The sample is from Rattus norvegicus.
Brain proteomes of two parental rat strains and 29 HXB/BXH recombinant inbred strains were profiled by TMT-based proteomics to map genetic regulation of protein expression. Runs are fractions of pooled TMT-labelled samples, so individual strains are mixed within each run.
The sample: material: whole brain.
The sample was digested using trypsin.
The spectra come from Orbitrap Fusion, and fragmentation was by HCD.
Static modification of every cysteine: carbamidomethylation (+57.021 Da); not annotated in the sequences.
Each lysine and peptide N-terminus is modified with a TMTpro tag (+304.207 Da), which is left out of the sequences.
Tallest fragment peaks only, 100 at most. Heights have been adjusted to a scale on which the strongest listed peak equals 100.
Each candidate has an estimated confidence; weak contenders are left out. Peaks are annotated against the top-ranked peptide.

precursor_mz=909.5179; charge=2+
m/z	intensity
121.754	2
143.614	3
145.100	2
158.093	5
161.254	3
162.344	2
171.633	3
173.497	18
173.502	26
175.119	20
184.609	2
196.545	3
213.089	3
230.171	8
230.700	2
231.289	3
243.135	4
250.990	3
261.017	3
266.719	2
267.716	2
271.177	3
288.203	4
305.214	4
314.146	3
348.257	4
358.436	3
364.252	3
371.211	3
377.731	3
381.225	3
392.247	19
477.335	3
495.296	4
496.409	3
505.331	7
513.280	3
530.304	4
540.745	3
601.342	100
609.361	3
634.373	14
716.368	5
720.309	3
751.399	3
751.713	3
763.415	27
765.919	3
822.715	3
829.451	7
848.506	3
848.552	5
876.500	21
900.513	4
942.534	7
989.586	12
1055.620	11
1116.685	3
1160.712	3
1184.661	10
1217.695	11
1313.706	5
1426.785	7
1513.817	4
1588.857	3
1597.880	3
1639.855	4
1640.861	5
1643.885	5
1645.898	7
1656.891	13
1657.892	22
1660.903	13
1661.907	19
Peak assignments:
175.119: y1 +R
288.203: y2 +L
530.304: y4 +NQ
601.342: y5 +A
716.368: y6 +D
829.451: y7 +L
942.534: y8 +L
1055.620: y9 +L
1184.661: y10 +E
1313.706: y11 +E
1426.785: y12 +L
392.247: b1 +S
505.331: b2 +L
634.373: b3 +E
763.415: b4 +E
876.500: b5 +L
989.586: b6 +L
1217.695: b8 +LD
158.093: y1-NH3
271.177: y2-NH3
513.280: y4-NH3
1513.817: b11-NH3
364.252: a1
477.335: a2
848.506: a5
900.513: parent-H2O(2+)
243.135: internal LE
314.146: internal ANQ
305.214: cleaved tag
Candidates:
- SLEELLLDANQLR (confidence 99%)
Bonds covered: 11 of 12
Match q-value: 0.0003